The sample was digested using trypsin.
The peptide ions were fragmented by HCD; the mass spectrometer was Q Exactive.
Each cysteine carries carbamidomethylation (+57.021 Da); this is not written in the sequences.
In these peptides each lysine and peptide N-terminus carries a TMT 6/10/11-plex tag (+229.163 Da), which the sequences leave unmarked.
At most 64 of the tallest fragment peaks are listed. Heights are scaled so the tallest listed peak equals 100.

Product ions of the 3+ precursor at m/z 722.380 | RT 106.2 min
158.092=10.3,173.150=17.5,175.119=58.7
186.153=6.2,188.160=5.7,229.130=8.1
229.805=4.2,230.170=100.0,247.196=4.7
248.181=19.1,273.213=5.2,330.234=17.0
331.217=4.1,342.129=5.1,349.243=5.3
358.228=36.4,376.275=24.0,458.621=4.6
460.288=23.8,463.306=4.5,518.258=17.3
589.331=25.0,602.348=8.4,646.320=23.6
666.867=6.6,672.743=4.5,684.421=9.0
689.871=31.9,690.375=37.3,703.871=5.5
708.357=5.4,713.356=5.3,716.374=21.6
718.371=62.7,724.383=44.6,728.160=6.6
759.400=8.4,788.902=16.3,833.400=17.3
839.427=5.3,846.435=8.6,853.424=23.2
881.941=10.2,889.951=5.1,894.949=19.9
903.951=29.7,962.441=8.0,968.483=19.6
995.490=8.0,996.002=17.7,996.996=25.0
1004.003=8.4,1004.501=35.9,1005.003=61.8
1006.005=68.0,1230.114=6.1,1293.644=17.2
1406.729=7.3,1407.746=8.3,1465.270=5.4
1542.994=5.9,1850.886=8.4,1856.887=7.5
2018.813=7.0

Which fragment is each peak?
175.119	y1 +R
460.288	y4 +TLA
589.331	y5 +E
718.371	y6 +E
833.400	y7 +D
962.441	y8 +E
1406.729	y10 +SK
703.871	y10++
358.228	b1 +Q
518.258	b2 +C
646.320	b3 +Q
759.400	b4 +I
846.435	b5 +S
602.348	b6++ +K
666.867	b7++ +E
724.383	b8++ +D
788.902	b9++ +E
853.424	b10++ +E
903.951	b11++ +T
996.002	b13++ +LA
158.092	y1-NH3
229.130	y2-NH3
894.949	b11-H2O++
330.234	a1
716.374	parent-H2O+++
230.170	whole tag

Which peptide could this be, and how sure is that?
QCQISKEDEETLAR
Match confidence: 0.99

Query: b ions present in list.
b1, b2, b3, b4, b5, b6, b7, b8, b9, b10, b11 and b13.